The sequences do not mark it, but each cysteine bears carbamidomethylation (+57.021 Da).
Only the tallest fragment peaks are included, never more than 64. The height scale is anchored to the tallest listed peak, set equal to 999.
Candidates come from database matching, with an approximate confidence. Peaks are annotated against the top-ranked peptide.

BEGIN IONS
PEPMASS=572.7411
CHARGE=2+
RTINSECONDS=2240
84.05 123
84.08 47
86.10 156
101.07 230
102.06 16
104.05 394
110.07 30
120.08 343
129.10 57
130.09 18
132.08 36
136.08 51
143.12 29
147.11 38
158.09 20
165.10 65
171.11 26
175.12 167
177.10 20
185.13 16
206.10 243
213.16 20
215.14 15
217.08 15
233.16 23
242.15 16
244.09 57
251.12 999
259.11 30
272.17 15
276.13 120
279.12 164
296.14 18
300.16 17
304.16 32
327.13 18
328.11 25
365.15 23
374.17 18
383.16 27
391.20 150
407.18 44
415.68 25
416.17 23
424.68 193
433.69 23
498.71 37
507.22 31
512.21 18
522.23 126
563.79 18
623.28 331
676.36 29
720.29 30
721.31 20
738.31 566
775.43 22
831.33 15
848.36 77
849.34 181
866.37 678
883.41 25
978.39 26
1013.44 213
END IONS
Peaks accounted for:
y1 +R: 175.12
y2 +E: 304.16
y3 +S: 391.20
y4 +M: 522.23
y5 +T: 623.28
y6 +D: 738.31
y7 +Q: 866.37
y7²⁺: 433.69
y8 +F: 1013.44
y8²⁺: 507.22
b2 +MF: 279.12
b3 +Q: 407.18
y1-NH3: 158.09
y3-NH3: 374.17
y7-H2O: 848.36
y7-NH3: 849.34
y7-H2O²⁺: 424.68
y8-NH3²⁺: 498.71
a2: 251.12
int DT: 217.08
int QD: 244.09
int FQ: 276.13
immonium E-H2O: 84.05
immonium Q: 101.07
immonium E: 102.06
immonium M: 104.05
immonium F: 120.08
Rank 1: MFQDTMSER (prob. 99%)
Calculated monoisotopic mass: 1143.4689 Da
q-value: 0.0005

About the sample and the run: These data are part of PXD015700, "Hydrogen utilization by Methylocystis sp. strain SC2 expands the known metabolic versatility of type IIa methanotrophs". The sample is from Methylocystis hydrogenophila. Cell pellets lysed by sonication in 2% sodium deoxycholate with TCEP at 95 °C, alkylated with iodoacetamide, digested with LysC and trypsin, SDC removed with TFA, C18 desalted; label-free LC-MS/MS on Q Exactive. Protein cleavage by trypsin. Acquired on Q Exactive.